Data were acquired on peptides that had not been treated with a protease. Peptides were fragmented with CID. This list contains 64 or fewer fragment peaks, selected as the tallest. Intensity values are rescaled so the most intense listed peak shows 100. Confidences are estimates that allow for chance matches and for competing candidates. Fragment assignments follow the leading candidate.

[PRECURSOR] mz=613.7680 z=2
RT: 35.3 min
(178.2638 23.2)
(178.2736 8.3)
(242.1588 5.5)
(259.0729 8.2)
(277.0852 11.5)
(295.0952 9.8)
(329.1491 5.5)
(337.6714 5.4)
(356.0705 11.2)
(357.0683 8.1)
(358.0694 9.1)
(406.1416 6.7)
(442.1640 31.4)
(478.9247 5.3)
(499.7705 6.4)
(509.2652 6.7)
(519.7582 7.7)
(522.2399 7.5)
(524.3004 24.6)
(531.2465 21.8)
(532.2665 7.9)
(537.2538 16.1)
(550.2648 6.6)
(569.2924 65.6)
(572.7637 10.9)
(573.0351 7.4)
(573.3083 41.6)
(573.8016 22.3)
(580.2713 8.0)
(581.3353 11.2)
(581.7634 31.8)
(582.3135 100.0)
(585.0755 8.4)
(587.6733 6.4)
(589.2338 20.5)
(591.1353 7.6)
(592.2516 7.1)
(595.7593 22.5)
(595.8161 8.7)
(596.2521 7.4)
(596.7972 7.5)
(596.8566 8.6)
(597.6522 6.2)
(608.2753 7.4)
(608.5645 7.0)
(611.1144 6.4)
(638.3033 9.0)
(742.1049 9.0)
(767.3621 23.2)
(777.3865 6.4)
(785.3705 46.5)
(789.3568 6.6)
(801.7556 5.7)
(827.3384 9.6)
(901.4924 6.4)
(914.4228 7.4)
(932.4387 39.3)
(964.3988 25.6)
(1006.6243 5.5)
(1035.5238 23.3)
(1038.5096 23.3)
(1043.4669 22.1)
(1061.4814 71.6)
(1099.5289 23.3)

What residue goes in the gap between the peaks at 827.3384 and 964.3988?
Observed difference: 137.0604. Matching residue: histidine (H). Residue mass: 137.0589.

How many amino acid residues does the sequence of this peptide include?
9 residues.

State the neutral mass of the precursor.
1225.521 Da. Working: subtract the proton mass 1.00728 from the m/z, then multiply by 2.

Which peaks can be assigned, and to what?
y2 +EM(ox) (295.0952) | y3 +F (442.1640) | y4 +F (589.2338) | y6 +HT (827.3384) | y7 +H (964.3988) | b4 (537.2538) | b5 +T (638.3033) | b6 +F (785.3705) | b7 +F (932.4387) | b8 +E (1061.4814) | b8++ (531.2465) | y2-H2O (277.0852) | b6-H2O (767.3621) | b7-H2O (914.4228) | b8-H2O (1043.4669) | b8-H2O++ (522.2399)

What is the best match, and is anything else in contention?
VYHHTFFEM(ox)
Posterior probability: 0.99

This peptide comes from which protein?
Alanine--tRNA ligase, cytoplasmic (AARS1, P49588), residues 92 to 100.

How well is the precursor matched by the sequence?
Expected m/z 613.7686; deviation -1.0 ppm.